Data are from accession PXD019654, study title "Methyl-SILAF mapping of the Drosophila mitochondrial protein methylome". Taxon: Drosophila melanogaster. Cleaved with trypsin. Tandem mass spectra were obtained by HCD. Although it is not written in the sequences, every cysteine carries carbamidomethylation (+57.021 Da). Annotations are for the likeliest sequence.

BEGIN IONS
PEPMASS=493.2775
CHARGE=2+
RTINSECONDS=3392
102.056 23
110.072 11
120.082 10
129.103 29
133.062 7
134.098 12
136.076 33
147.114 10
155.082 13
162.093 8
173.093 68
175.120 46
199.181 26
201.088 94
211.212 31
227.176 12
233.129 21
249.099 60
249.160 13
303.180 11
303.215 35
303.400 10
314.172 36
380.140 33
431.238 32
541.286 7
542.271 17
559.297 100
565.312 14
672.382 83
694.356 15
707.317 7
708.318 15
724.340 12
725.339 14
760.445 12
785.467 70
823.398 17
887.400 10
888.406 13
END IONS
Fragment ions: [(559.297, "y4"), (201.088, "b2"), (672.382, "y5"), (785.467, "y6"), (173.093, "a2"), (175.120, "y1"), (314.172, "b3"), (431.238, "y3"), (199.181, "internal LL-CO"), (102.056, "immonium E"), (542.271, "y4-NH3"), (227.176, "internal LL"), (303.180, "y2"), (541.286, "y4-H2O")]
Peptide: AELLQQQR
Confidence: firm
Alternative assignments: none
Mods: none
Formula: C41H72N14O14
Calculated mass: 984.5352 Da
Explained intensity: 57%
Bond coverage: 6 of 7
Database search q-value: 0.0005
From protein: LD27581p (Syx13, Q9VU45)
Protein positions: 170-177
Neutral mass: 984.540 Da
Order not shown by the fragments: A1-E2